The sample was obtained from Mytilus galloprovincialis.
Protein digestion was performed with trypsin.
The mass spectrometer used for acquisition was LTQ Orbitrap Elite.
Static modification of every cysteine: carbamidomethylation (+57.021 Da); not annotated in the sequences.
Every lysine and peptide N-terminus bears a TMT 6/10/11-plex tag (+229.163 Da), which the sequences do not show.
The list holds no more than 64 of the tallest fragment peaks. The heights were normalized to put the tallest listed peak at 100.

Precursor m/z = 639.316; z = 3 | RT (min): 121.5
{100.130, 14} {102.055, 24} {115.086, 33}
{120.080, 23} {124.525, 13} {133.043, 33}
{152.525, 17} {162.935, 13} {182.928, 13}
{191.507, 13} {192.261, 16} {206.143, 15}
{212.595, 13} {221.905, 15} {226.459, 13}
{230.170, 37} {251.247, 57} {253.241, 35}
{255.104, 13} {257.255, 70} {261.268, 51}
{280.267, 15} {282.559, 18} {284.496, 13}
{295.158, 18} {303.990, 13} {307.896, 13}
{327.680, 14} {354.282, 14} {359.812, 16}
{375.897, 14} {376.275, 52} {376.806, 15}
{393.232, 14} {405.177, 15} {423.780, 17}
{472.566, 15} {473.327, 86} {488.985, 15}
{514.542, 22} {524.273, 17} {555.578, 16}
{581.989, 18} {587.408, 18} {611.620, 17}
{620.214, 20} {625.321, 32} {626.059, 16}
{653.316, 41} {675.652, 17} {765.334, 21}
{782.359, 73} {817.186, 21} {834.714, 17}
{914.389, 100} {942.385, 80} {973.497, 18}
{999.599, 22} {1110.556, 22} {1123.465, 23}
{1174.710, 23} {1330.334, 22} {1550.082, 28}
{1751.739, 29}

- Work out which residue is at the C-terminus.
  Lysine, written K.

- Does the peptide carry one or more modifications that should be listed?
  None.

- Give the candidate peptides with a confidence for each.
  YMEECPQEFPK - 99%

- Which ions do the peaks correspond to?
  102.055: immonium E | 120.080: immonium F | 133.043: immonium C(cam) | 230.170: intact tag | 376.275: y1 | 393.232: b1 | 405.177: QEF internal | 473.327: y2 | 524.273: b2 | 625.321: a3 | 653.316: b3 | 782.359: b4 | 914.389: a5 | 942.385: b5